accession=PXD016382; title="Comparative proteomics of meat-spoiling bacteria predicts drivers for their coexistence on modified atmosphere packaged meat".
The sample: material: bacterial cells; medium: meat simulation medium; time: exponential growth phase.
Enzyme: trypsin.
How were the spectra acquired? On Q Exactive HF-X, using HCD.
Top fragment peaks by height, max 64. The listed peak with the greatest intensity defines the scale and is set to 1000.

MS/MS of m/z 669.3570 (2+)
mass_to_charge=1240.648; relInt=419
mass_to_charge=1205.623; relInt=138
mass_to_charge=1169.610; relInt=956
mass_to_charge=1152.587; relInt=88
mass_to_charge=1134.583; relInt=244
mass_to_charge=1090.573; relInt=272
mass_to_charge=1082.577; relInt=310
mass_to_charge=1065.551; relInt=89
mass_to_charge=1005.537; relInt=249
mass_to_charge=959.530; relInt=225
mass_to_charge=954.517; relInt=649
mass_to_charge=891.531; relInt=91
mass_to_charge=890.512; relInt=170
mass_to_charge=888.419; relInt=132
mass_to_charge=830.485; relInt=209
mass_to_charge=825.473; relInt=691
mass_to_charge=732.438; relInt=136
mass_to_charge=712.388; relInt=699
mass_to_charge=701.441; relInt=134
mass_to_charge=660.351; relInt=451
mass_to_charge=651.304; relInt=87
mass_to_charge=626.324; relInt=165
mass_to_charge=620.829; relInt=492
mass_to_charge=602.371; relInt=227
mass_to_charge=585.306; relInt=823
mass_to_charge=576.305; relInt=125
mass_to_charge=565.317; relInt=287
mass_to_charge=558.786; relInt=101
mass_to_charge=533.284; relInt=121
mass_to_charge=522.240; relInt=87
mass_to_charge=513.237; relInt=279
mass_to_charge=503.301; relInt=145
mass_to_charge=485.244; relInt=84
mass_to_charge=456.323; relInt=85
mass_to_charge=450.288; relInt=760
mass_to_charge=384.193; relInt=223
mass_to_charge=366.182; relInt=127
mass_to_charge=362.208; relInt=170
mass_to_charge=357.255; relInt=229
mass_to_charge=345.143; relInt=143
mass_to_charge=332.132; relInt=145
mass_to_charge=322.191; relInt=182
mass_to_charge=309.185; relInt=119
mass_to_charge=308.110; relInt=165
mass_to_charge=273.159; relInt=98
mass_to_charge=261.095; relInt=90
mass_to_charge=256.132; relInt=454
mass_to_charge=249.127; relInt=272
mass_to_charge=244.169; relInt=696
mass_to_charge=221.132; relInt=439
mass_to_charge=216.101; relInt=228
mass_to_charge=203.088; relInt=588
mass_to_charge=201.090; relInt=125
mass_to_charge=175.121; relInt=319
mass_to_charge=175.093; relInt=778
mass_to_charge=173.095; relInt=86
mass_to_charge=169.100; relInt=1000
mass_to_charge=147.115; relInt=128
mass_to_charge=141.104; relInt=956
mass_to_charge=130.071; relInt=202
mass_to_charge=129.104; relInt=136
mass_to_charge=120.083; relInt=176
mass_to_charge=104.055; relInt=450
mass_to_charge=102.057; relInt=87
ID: PASQELFDKFR
Confidence in the match: 0.99
Modified residues: none
Molecular formula: C61H92N16O18
Theoretical neutral mass: 1336.6776 Da
Precursor error: +16.4 ppm
Protein: UPF0342 protein BTBSAS_90085 (yheA, A0A1D2L2L8)
Residues: 36-46
Order not fixed by the main ion series: none
Fragment matches:
mass_to_charge=1240.648; relInt=419; id=y10
mass_to_charge=1205.623; relInt=138; id=?
mass_to_charge=1169.610; relInt=956; id=y9
mass_to_charge=1152.587; relInt=88; id=y9-NH3
mass_to_charge=1134.583; relInt=244; id=?
mass_to_charge=1090.573; relInt=272; id=?
mass_to_charge=1082.577; relInt=310; id=y8
mass_to_charge=1065.551; relInt=89; id=y8-NH3
mass_to_charge=1005.537; relInt=249; id=?
mass_to_charge=959.530; relInt=225; id=?
mass_to_charge=954.517; relInt=649; id=y7
mass_to_charge=891.531; relInt=91; id=?
mass_to_charge=890.512; relInt=170; id=?
mass_to_charge=888.419; relInt=132; id=b8
mass_to_charge=830.485; relInt=209; id=?
mass_to_charge=825.473; relInt=691; id=y6
mass_to_charge=732.438; relInt=136; id=?
mass_to_charge=712.388; relInt=699; id=y5
mass_to_charge=701.441; relInt=134; id=?
mass_to_charge=660.351; relInt=451; id=p-H2O^2
mass_to_charge=651.304; relInt=87; id=?
mass_to_charge=626.324; relInt=165; id=b6
mass_to_charge=620.829; relInt=492; id=y10^2
mass_to_charge=602.371; relInt=227; id=?
mass_to_charge=585.306; relInt=823; id=y9^2
mass_to_charge=576.305; relInt=125; id=y9-H2O^2
mass_to_charge=565.317; relInt=287; id=y4
mass_to_charge=558.786; relInt=101; id=?
mass_to_charge=533.284; relInt=121; id=y8-NH3^2
mass_to_charge=522.240; relInt=87; id=?
mass_to_charge=513.237; relInt=279; id=b5
mass_to_charge=503.301; relInt=145; id=?
mass_to_charge=485.244; relInt=84; id=a5
mass_to_charge=456.323; relInt=85; id=?
mass_to_charge=450.288; relInt=760; id=y3
mass_to_charge=384.193; relInt=223; id=b4
mass_to_charge=366.182; relInt=127; id=b4-H2O
mass_to_charge=362.208; relInt=170; id=?
mass_to_charge=357.255; relInt=229; id=?
mass_to_charge=345.143; relInt=143; id=int SQE
mass_to_charge=332.132; relInt=145; id=?
mass_to_charge=322.191; relInt=182; id=y2
mass_to_charge=309.185; relInt=119; id=?
mass_to_charge=308.110; relInt=165; id=?
mass_to_charge=273.159; relInt=98; id=?
mass_to_charge=261.095; relInt=90; id=?
mass_to_charge=256.132; relInt=454; id=b3
mass_to_charge=249.127; relInt=272; id=?
mass_to_charge=244.169; relInt=696; id=?
mass_to_charge=221.132; relInt=439; id=?
mass_to_charge=216.101; relInt=228; id=int SQ
mass_to_charge=203.088; relInt=588; id=?
mass_to_charge=201.090; relInt=125; id=?
mass_to_charge=175.121; relInt=319; id=y1
mass_to_charge=175.093; relInt=778; id=?
mass_to_charge=173.095; relInt=86; id=?
mass_to_charge=169.100; relInt=1000; id=b2
mass_to_charge=147.115; relInt=128; id=?
mass_to_charge=141.104; relInt=956; id=a2
mass_to_charge=130.071; relInt=202; id=?
mass_to_charge=129.104; relInt=136; id=?
mass_to_charge=120.083; relInt=176; id=imm(F)
mass_to_charge=104.055; relInt=450; id=?
mass_to_charge=102.057; relInt=87; id=imm(E)